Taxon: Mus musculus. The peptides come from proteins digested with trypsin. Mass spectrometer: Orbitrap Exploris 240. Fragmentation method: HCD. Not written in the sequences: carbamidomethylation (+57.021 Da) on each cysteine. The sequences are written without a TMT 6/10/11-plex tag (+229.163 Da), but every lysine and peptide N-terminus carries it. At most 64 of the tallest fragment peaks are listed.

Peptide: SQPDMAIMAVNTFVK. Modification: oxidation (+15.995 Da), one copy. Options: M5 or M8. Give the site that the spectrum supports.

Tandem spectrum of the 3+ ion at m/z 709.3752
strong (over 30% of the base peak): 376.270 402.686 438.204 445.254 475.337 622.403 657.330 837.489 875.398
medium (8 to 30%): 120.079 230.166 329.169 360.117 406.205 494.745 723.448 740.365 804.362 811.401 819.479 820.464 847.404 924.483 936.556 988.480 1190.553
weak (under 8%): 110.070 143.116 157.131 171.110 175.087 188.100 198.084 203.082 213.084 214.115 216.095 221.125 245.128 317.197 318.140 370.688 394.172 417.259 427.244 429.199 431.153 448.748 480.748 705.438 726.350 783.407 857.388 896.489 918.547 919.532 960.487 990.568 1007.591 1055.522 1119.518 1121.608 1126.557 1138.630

There is a fit between b5 at 804.362, b6 at 875.398 and b7 at 988.480 and M5, and none between b5 at 804.362, b6 at 875.398 and b7 at 988.480 and M8. The site is M5, and the peptide is written SQPDM(ox)AIMAVNTFVK.

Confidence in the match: confident, 99%
Matched peaks:
120.079  immonium F
143.116  int AV-CO
171.110  int AV
175.087  int MA-CO
188.100  int NT-CO
198.084  int NT-H2O
203.082  int MA
213.084  int PD
214.115  int VN
216.095  int NT
230.166  intact tag
245.128  int IM
317.197  b1
360.117  int PDM(ox)
376.270  y1
417.259  a2
427.244  b2-H2O
431.153  int PDM(ox)A
445.254  b2
475.337  y2
622.403  y3
657.330  b4
705.438  y4-H2O
723.448  y4
740.365  b5-CH4SO
804.362  b5
811.401  b6-CH4SO
819.479  y5-H2O
820.464  y5-NH3
837.489  y5
847.404  a6
857.388  b6-H2O
875.398  b6
918.547  y6-H2O
919.532  y6-NH3
924.483  b7-CH4SO
936.556  y6
960.487  a7
988.480  b7
990.568  y7-NH3
1007.591  y7
1055.522  b8-CH4SO
1119.518  b8
1121.608  y8-NH3
1126.557  b9-CH4SO
1138.630  y8
1190.553  b9